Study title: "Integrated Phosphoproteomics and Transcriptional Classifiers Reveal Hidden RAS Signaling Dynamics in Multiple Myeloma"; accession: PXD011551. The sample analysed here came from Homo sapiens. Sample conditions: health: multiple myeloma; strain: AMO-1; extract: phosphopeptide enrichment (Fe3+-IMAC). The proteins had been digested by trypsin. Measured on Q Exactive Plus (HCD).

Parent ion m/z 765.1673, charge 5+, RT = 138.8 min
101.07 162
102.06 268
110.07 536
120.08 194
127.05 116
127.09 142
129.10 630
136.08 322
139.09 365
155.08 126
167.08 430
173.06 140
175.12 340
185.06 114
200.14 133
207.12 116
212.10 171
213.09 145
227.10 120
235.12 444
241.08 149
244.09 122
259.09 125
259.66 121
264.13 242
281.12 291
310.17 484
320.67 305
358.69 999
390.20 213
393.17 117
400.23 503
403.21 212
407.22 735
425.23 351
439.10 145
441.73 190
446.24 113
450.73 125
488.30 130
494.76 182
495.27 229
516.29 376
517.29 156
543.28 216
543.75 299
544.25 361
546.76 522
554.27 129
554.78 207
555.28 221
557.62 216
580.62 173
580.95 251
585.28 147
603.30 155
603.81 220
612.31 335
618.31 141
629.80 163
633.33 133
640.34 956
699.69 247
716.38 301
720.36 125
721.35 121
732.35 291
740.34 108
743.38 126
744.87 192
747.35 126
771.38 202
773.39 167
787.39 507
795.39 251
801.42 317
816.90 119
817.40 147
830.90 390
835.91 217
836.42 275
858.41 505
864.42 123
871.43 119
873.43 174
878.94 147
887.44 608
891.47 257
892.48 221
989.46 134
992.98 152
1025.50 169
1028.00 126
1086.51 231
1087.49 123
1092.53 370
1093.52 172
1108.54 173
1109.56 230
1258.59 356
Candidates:
* GDGPGAPRPGSTAHPPHAIPNS(ph)PPSTPVPHSMPPSPSR: 90%
Formula: C162H250N51O53PS; Calculated mass: 3820.7893 Da; Precursor error: +2.8 ppm; Matched intensity: 35%; Cleavages seen: 16 of 37; Protein: Sickle tail protein homolog (KIAA1217, Q5T5P2); Protein positions: 292-329; Order not fixed by the main ion series: G1-D2, G3-P9, G10-H14, P15-H17, P20-N21, P24-V28, P29-H30, S35-S37
Peak labels:
110.07  immonium H
173.06  b2+
175.12  y1+
212.10  int(GPG)
320.67  y6++
403.21  b9++
446.24  y4+
495.27  int(PRPGS)
516.29  int(PPHAI)
543.28  y5+
546.76  y10++
554.27  b18+++
557.62  y16+++
629.80  b14++
640.34  y6+
721.35  y20+++
771.38  y7+
787.39  y15++
795.39  b17++
830.90  b18++
835.91  y16++
836.42  y16++ 13C
858.41  y8+
878.94  b19-NH3++
887.44  b19++
992.98  b21++
1092.53  y10+
1258.59  b14+